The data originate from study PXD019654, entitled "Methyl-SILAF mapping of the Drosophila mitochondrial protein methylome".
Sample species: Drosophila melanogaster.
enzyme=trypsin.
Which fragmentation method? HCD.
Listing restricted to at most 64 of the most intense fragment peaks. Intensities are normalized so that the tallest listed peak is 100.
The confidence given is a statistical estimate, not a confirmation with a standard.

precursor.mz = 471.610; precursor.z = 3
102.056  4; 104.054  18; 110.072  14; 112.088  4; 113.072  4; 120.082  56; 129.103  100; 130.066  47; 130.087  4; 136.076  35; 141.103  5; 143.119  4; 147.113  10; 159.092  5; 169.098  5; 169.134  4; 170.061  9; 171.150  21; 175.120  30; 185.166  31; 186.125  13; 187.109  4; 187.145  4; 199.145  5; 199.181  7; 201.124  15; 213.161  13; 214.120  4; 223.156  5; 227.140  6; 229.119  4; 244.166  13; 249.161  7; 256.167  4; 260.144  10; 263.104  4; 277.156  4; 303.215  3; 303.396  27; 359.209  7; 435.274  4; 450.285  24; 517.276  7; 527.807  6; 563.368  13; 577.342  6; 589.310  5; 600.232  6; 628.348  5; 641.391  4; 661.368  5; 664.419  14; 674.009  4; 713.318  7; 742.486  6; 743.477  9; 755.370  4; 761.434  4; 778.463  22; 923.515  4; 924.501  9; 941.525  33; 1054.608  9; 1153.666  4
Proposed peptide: MKVIYNTLFKR - 99%
Mods: none | Molecular formula: C66H109N17O15S | Calculated mass: 1411.8010 Da | Intensity explained: 40% | Bond coverage: 10 of 10 | Observed mass: 1411.808 Da
Annotation:
  104.05 imm(M)
  112.09 imm(R-NH3)
  120.08 imm(F)
  136.08 imm(Y)
  175.12 y1
  260.14 b2
  303.22 y2
  359.21 b3
  450.29 y3
  527.81 y8++
  563.37 y4
  577.34 y9++
  641.39 y10++
  664.42 y5
  761.43 y6-NH3
  778.46 y6
  923.52 y7-H2O
  924.50 y7-NH3
  941.53 y7
  1054.61 y8